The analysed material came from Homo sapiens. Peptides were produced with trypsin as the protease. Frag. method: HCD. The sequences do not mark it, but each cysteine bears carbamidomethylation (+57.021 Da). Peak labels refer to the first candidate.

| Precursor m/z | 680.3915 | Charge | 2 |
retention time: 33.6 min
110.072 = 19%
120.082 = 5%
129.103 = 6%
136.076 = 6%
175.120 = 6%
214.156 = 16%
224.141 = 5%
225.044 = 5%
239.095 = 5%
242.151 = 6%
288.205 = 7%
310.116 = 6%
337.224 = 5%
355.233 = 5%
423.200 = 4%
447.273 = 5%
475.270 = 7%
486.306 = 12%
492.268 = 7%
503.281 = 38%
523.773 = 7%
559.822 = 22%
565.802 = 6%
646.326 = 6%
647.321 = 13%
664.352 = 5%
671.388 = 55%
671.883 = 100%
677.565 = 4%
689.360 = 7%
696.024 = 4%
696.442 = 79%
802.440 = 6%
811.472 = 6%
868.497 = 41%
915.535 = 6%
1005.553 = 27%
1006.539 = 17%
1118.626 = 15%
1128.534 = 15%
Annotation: 175.120: y1 +R, 486.306: y4 +PLT, 696.442: y6 +PL, 811.472: y7 +D, 868.497: y8 +G, 1005.553: y9 +H, 503.281: y9++, 1118.626: y10 +L, 559.822: y10++, 242.151: b2 +QI, 355.233: b3 +L, 664.352: b6 +HGD, 224.141: b2-H2O, 337.224: b3-H2O, 475.270: b4-NH3, 646.326: b6-H2O, 647.321: b6-NH3, 214.156: a2, 671.388: parent-H2O++, 671.883: parent-NH3++, 310.116: HGD internal, 423.200: LHGD internal, 110.072: imm H
Shortlist: {"QILHGDPLPLTR": "high"}
Precursor mass error: +1.0 ppm
Share of listed intensity explained: 81%
Bonds covered: 7 of 11
Source protein: WD repeat and HMG-box DNA-binding protein 1 (WDHD1, O75717)
Organism: Homo sapiens
Order not fixed by the main ion series: Q1-I2, P7-L8, P9-T11